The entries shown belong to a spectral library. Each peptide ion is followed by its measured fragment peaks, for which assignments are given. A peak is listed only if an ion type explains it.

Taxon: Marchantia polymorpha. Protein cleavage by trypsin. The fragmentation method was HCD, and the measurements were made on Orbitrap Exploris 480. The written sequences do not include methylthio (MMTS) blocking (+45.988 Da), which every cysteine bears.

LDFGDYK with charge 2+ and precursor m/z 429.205
120.081(55%)(F immonium) 129.102(33%)(y1-H2O) 130.086(13%)(y1-NH3) 136.075(21%)(Y immonium) 147.113(36%)(y1)
201.123(43%)(a2) 205.097(6%)(internal FG) 229.118(26%)(b2) 235.107(23%)(internal DF-CO) 263.103(17%)(internal DF)
292.165(12%)(y2-H2O) 310.176(100%)(y2) 320.124(47%)(internal DFG) 425.204(12%)(y3) 435.151(21%)(internal DFGD)
464.213(2%)(y4-H2O) 482.223(35%)(y4) 611.282(3%)(y5-H2O) 629.292(60%)(y5) 726.309(8%)(y6-H2O)
727.296(5%)(y6-NH3) 744.318(62%)(y6)
P(correct): 99%

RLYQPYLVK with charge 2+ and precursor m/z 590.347
129.102(41%)(y1-H2O) 130.086(44%)(y1-NH3) 136.076(11%)(Y immonium) 147.113(78%)(y1) 226.119(3%)(internal QP)
228.171(6%)(y2-H2O) 233.128(19%)(internal PY-CO) 246.181(37%)(y2) 261.124(5%)(internal PY) 270.193(3%)(b2)
281.160(30%)(b4 2+) 329.687(21%)(b5 2+) 359.266(9%)(y3) 374.207(8%)(internal PYL) 411.221(5%)(b6 2+)
433.257(7%)(b3) 533.320(5%)(a4) 544.288(7%)(b4-NH3) 561.313(100%)(b4) 581.835(7%)(prec-NH3 2+)
619.379(8%)(y5) 793.435(25%)(a6) 804.402(8%)(b6-NH3) 821.429(74%)(b6) 906.518(59%)(a7)
917.492(6%)(b7-NH3) 934.513(78%)(b7) 1005.587(42%)(a8) 1033.583(26%)(b8)
P(correct): 99%

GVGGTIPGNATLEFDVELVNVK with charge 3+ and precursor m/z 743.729
120.081(100%)(F immonium) 129.102(69%)(a2) 130.086(12%)(y1-NH3) 147.113(20%)(y1) 157.097(21%)(b2)
186.123(10%)(a3) 187.144(16%)(internal TI-CO) 197.128(10%)(internal TI-H2O) 198.087(8%)(internal GGT-H2O) 201.123(9%)(internal VE-CO)
214.118(22%)(b3) 215.139(35%)(internal TI) 216.098(11%)(internal GGT) 229.118(20%)(internal VE) 243.133(20%)(internal LE)
246.181(14%)(y2) 263.102(10%)(internal FD) 269.124(30%)(internal PGN) 327.202(9%)(internal LVN) 340.161(23%)(internal PGNA)
342.202(11%)(internal VEL) 343.198(14%)(y3-NH3) 344.144(11%)(internal DVE) 354.177(25%)(b5-H2O) 360.224(54%)(y3)
372.188(13%)(b5) 441.210(16%)(internal PGNAT) 457.231(9%)(internal DVEL) 457.277(18%)(a6) 459.292(35%)(y4)
467.261(49%)(b6-H2O) 485.271(15%)(b6) 554.292(9%)(internal PGNATL) 572.376(34%)(y5) 701.418(52%)(y6)
800.486(31%)(y7) 872.958(9%)(y16 2+) 907.464(12%)(b11-H2O) 915.514(42%)(y8) 1062.582(42%)(y9)
1191.624(31%)(y10) 1304.709(16%)(y11)
P(correct): 99%

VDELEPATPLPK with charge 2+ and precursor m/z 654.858
129.102(13%)(y1-H2O) 147.112(6%)(y1) 169.097(10%)(internal PA) 173.092(9%)(internal AT) 187.107(18%)(a2)
215.102(51%)(b2) 215.139(12%)(internal EL-CO) 225.123(4%)(internal EL-H2O) 226.155(6%)(y2-H2O) 243.133(20%)(internal EL)
244.165(39%)(y2) 245.076(25%)(internal DE) 252.134(6%)(internal PAT-H2O) 270.144(12%)(internal PAT) 326.134(6%)(b3-H2O)
344.145(47%)(b3) 358.160(15%)(internal DEL) 362.223(7%)(y7 2+) 411.223(7%)(internal LEPA) 429.233(6%)(a4)
454.301(36%)(y4) 457.227(6%)(b4) 480.280(12%)(internal PATPL) 487.203(7%)(internal DELE) 555.349(8%)(y5)
626.387(5%)(y6) 705.428(8%)(y7-H2O) 723.438(100%)(y7) 834.472(11%)(y8-H2O) 852.480(21%)(y8)
965.566(10%)(y9) 1094.607(5%)(y10) 1209.640(6%)(y11)
P(correct): 99%